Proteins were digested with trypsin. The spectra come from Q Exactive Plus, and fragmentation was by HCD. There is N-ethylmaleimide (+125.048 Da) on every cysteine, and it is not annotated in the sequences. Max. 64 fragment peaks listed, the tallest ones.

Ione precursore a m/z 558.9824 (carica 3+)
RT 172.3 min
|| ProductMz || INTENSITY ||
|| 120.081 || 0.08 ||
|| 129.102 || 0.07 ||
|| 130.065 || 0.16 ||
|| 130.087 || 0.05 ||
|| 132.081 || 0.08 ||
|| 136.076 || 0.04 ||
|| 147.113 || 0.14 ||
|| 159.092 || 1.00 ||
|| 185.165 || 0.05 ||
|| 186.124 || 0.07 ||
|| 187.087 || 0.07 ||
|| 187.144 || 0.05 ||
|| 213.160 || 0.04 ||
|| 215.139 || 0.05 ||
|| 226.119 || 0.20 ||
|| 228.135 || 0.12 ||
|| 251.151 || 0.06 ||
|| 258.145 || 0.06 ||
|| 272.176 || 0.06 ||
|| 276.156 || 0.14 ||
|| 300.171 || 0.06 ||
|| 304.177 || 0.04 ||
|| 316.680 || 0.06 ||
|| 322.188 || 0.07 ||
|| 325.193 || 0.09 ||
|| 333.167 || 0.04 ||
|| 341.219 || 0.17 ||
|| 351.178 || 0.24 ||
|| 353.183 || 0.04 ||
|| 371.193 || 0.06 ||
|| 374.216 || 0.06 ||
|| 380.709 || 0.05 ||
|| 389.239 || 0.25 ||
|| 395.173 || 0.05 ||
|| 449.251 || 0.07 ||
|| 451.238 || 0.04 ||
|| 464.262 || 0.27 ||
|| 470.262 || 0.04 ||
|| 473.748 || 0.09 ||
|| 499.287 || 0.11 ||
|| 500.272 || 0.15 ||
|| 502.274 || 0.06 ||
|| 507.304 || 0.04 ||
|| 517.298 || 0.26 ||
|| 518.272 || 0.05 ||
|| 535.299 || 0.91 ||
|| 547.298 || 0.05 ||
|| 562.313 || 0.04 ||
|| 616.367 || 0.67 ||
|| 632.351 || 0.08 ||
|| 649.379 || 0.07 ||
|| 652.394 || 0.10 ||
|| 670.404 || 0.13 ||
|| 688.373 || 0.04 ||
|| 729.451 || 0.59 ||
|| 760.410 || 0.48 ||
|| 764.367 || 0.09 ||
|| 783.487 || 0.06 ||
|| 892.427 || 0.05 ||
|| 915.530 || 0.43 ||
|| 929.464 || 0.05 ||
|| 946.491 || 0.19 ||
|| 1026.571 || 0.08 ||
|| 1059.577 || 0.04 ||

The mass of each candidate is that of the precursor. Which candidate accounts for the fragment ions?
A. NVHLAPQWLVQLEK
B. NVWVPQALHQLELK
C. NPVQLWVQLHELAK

A.

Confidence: 99%
Annotation: 129.102 = y1-H2O; 130.087 = y1-NH3; 147.113 = y1; 159.092 = imm(W); 185.165 = internal-LV-CO; 186.124 = a2; 213.160 = internal-LV; 226.119 = internal-PQ; 228.135 = internal-VQ; 251.151 = internal-HL; 258.145 = y2-H2O; 276.156 = y2; 300.171 = y5-NH3 2+; 316.680 = b6 2+; 322.188 = internal-HLA; 333.167 = b3-H2O; 341.219 = internal-LVQ; 351.178 = b3; 353.183 = internal-QLE-H2O; 371.193 = internal-QLE; 380.709 = b7 2+; 389.239 = y3; 464.262 = b4; 470.262 = internal-VQLE; 473.748 = b8 2+; 499.287 = y4-H2O; 500.272 = y4-NH3; 507.304 = a5; 517.298 = y4; 518.272 = b5-NH3; 535.299 = b5; 562.313 = y9-NH3 2+; 616.367 = y5; 632.351 = b6; 729.451 = y6; 760.410 = b7; 915.530 = y7; 929.464 = b8-NH3; 946.491 = b8; 1026.571 = y8-NH3; 1059.577 = b9